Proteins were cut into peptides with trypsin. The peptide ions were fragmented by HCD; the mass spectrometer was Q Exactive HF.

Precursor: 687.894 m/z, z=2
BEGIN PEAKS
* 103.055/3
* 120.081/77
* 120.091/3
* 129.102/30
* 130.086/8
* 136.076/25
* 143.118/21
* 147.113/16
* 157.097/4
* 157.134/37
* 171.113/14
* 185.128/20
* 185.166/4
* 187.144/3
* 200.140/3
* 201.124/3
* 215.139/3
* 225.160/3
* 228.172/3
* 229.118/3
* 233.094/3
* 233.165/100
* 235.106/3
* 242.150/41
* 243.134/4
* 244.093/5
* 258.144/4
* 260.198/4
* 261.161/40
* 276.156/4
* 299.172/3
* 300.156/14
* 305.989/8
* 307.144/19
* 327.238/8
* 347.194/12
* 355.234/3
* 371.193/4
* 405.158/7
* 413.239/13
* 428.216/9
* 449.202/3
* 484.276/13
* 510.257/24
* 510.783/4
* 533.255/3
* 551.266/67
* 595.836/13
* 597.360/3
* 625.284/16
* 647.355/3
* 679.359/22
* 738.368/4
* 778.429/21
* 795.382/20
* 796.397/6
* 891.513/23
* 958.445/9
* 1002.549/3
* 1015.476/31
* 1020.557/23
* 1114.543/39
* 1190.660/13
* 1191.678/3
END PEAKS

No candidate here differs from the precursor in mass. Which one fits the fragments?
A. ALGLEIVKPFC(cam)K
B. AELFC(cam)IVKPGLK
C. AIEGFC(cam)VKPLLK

Choose A, ALGLEIVKPFC(cam)K.

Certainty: secure
Fragment matches: {"y(1)": 147.11, "y(2)": 307.14, "y(4)": 551.27, "y(5)": 679.36, "y(6)": 778.43, "y(7)": 891.51, "y(8)": 1020.56, "y(8)^2+": 510.78, "y(10)": 1190.66, "y(10)^2+": 595.84, "b(2)": 185.13, "b(3)": 242.15, "b(4)": 355.23, "b(5)": 484.28, "b(6)": 597.36, "y(1)-H2O": 129.10, "y(1)-NH3": 130.09, "y(4)-H2O": 533.26, "y(8)-H2O": 1002.55, "a(2)": 157.13, "a(4)": 327.24, "int(LG-CO)": 143.12, "int(LG)": 171.11, "int(LE-CO)": 215.14, "int(VK)": 228.17, "int(LE)": 243.13, "int(GLE)": 300.16, "int(PFC(cam))": 405.16, "int(LGLE)": 413.24, "imm. F": 120.08}
Further peaks fit a co-eluting peptide: FIVGYGIDYAEK (2+, m/z 687.85): b(2) 261.16, y(2) 276.16, y(3) 347.19, y(4) 510.26, y(5) 625.28, y(6) 738.37, y(9) 1015.48, y(10) 1114.54